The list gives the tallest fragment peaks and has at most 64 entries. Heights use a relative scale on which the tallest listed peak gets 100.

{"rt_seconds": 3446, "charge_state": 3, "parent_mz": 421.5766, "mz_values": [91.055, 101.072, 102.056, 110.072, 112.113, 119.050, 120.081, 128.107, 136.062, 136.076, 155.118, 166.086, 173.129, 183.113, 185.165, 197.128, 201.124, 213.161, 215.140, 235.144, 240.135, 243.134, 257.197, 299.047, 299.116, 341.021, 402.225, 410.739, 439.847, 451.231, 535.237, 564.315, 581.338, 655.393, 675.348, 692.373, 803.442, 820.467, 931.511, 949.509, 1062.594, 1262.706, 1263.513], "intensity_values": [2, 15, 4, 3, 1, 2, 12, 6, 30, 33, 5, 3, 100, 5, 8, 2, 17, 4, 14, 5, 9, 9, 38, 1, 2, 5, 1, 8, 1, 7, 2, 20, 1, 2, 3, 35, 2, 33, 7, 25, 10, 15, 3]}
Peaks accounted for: 166.086: y1 +F | 451.231: y3 +RE | 564.315: y4 +L | 692.373: y5 +Q | 820.467: y6 +K | 410.739: y6²⁺ | 949.509: y7 +E | 1062.594: y8 +I | 581.338: y9²⁺ +V | 201.124: b2 +TV | 675.348: y5-NH3 | 803.442: y6-NH3 | 402.225: y6-NH3²⁺ | 183.113: b2-H2O | 173.129: a2 | 1262.706: prec | 185.165: int. VI-CO | 213.161: int. VI | 215.140: int. IE-CO | 243.134: int. IE | 101.072: immonium Q | 102.056: immonium E | 120.081: immonium F
Hits:
1) TVIEKQLREF (99%)
Molecular formula: C57H95N15O17
Calculated monoisotopic mass: 1261.7030 Da
Error: +3.9 ppm
Matched intensity: 69%
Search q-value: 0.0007
From protein: Zinc finger MYND domain-containing protein 19 (ZMYND19, Q96E35)
Order taken from the database: R8-E9

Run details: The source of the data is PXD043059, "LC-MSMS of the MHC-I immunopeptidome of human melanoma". Species sampled: Homo sapiens. Sample details: extract: MHC class I immunoprecipitated peptides. The peptides were measured without protease digestion. The mass spectrometer used for acquisition was orbitrap.